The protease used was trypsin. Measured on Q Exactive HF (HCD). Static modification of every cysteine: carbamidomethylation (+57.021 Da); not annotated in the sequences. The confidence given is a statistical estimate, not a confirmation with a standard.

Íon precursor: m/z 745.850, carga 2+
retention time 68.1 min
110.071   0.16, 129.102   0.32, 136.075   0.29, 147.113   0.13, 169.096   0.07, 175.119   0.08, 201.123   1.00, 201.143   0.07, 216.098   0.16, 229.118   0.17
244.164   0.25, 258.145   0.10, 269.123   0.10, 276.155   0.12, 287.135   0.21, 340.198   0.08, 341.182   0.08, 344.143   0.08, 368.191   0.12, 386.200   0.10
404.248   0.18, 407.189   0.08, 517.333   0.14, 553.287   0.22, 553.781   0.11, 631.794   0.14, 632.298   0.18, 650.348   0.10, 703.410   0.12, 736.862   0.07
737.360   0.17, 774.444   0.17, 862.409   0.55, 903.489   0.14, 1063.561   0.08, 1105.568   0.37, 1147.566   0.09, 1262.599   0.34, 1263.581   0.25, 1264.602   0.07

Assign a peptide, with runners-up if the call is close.
DIDDEEAWIKEK (0.90)

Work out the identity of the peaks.
y1 +K = 147.11 | y2 +E = 276.16 | y3 +K = 404.25 | y4 +I = 517.33 | y5 +W = 703.41 | y6 +A = 774.44 | y7 +E = 903.49 | y9 +DE = 1147.57 | y10 +D = 1262.60 | y10++ = 631.79 | b2 +DI = 229.12 | b3 +D = 344.14 | y1-H2O = 129.10 | y2-H2O = 258.15 | a2 = 201.12 | y10++ M+1 = 632.30

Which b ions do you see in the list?
b2 and b3.

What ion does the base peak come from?
The peak at m/z 201.123 comes from a2, that is, the first 2 residues (DI), charge 1+, minus CO.

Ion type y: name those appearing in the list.
y1, y2, y3, y4, y5, y6, y7, y9 and y10.